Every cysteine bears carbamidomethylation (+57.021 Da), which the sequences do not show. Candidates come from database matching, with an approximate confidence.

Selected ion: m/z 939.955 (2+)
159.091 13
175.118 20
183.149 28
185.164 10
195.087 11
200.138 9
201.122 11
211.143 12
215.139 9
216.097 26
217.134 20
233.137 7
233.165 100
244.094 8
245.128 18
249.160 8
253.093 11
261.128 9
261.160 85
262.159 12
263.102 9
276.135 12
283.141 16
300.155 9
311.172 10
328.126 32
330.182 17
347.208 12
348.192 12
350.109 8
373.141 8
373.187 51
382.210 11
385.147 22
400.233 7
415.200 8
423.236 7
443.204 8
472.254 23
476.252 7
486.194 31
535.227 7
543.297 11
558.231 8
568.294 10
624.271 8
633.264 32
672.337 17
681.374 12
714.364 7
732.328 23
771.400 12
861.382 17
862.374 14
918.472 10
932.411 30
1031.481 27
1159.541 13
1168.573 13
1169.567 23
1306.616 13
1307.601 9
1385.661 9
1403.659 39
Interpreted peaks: 233.165 a2; 261.160 b2; 373.187 int(QPF); 1403.659 y13; 328.126 y3; 633.264 y6; 486.194 y5; 932.411 y9; 1031.481 y10; 216.097 int(SQ); 732.328 y7; 472.254 int(PFQV); 385.147 y4; 217.134 int(PF-CO); 245.128 int(PF); 672.337 int(PFQVAE); 330.182 b3-H2O; 861.382 y8; 1306.616 y12; 1159.541 y11; 276.135 int(FQ); 348.192 b3; 253.093 int(HD); 543.297 int(PFQVA); 195.087 int(GH); 201.122 int(LS); 1385.661 y13-H2O; 300.155 int(VAE); 443.204 int(FTGH); 476.252 b4
Potential peptides:
#1 FLSQPFQVAEVFTGHDG: 99%
Mods: none
Molecular formula: C87H123N21O26
Cleavages seen: 13 of 16
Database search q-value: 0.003
Measured neutral mass: 1877.895 Da
Specificity: one end was not made by the enzyme

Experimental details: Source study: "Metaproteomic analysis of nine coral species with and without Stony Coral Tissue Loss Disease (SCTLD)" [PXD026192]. Cleaved with trypsin. The mass spectrometer was Orbitrap Fusion Lumos.